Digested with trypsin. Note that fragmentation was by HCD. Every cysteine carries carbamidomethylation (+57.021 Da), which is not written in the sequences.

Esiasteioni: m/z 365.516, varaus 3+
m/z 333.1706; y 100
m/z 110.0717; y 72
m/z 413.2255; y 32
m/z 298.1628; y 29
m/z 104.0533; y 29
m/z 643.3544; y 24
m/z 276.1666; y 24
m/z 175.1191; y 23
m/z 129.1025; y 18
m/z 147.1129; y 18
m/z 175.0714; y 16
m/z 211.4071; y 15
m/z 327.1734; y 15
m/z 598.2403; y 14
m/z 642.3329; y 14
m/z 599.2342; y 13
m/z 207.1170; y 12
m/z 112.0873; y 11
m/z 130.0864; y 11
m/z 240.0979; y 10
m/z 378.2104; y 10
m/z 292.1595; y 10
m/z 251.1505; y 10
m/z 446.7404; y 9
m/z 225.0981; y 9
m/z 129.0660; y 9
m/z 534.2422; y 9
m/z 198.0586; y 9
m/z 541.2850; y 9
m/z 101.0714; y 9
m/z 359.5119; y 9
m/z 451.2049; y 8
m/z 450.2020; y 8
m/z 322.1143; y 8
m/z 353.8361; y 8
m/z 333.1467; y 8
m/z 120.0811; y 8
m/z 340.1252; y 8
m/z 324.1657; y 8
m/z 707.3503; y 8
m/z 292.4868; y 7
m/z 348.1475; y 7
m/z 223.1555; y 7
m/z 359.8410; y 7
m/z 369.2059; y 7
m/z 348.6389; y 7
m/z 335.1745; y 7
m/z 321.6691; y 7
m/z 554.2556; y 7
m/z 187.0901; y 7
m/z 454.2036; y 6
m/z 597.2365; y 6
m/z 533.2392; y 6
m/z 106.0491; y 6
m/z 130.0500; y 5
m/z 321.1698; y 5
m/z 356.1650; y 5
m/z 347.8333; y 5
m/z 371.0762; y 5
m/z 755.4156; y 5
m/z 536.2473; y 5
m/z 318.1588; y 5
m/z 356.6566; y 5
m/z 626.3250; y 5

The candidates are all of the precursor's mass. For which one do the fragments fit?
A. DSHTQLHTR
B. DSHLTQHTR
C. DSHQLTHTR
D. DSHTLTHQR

Answer: B, DSHLTQHTR. Matched b and y ions by option: 8 for A, 12 for B, 8 for C and 7 for D.

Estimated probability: 99%
Peak assignments: 101.0714 is imm Q | 110.0717 is imm H | 112.0873 is imm R-NH3 | 175.0714 is a2 | 175.1191 is y1 | 207.1170 is y3^2+ | 276.1666 is y2 | 298.1628 is y7^3+ | 321.6691 is y5^2+ | 322.1143 is b3-H2O | 327.1734 is y8^3+ | 333.1467 is b6-NH3^2+ | 340.1252 is b3 | 359.5119 is precursor-H2O^3+ | 359.8410 is precursor-NH3^3+ | 369.2059 is y6-H2O^2+ | 378.2104 is y6^2+ | 413.2255 is y3 | 446.7404 is y7^2+ | 536.2473 is b5-H2O | 541.2850 is y4 | 554.2556 is b5 | 642.3329 is y5 | 755.4156 is y6